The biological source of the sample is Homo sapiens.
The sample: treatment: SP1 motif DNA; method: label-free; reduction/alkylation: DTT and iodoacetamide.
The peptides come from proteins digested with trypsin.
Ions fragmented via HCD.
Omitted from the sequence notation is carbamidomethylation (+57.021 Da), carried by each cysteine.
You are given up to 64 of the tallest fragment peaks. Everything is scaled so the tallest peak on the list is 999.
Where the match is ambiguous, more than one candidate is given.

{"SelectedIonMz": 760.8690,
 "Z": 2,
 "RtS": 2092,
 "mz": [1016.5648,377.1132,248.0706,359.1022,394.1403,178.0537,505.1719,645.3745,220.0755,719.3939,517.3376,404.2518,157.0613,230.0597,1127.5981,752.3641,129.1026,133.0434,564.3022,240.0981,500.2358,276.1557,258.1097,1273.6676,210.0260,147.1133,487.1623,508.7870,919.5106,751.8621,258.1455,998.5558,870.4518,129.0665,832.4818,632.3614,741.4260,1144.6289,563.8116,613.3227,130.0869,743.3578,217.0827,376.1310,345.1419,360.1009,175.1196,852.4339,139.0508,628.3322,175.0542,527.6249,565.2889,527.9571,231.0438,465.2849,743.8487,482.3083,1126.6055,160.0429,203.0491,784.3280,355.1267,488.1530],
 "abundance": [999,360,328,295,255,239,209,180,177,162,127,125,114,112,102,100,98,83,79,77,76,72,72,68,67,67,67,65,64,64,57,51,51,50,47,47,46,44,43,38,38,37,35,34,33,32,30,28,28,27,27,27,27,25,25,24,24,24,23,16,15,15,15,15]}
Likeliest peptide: CSEQPSISDIKEK
P(correct): 99%
Next best: -
Formula: C62H105N17O25S | Precursor mass error: +3.0 ppm | Share of listed intensity explained: 76% | Bonds covered: 11 of 12 | Protein: Helicase-like transcription factor (HLTF, Q14527) | Organism: Homo sapiens | Neutral mass: 1519.723 Da | Stretches of unproven order: C1-S2
Assignments: 1016.5648 y9; 377.1132 b3; 248.0706 b2; 359.1022 b3-18; 505.1719 b4; 220.0755 a2; 719.3939 y6; 517.3376 y4; 404.2518 y3; 230.0597 b2-18; 1127.5981 y10-17; 752.3641 precursor-18^2 isotope; 129.1026 y1-18; 133.0434 a1; 564.3022 y10-17^2; 240.0981 EQ-18 internal; 500.2358 PSISD internal; 276.1557 y2; 258.1097 EQ internal; 1273.6676 y11; 147.1133 y1; 487.1623 b4-18; 508.7870 y9^2; 919.5106 y8; 751.8621 precursor-18^2; 258.1455 y2-18; 998.5558 y9-18; 832.4818 y7; 632.3614 y5; 1144.6289 y10; 563.8116 y10-18^2; 613.3227 PSISDI internal; 130.0869 y1-17; 217.0827 SE internal; 345.1419 SEQ internal; 628.3322 y11-18^2; 1126.6055 y10-18; 784.3280 b7-18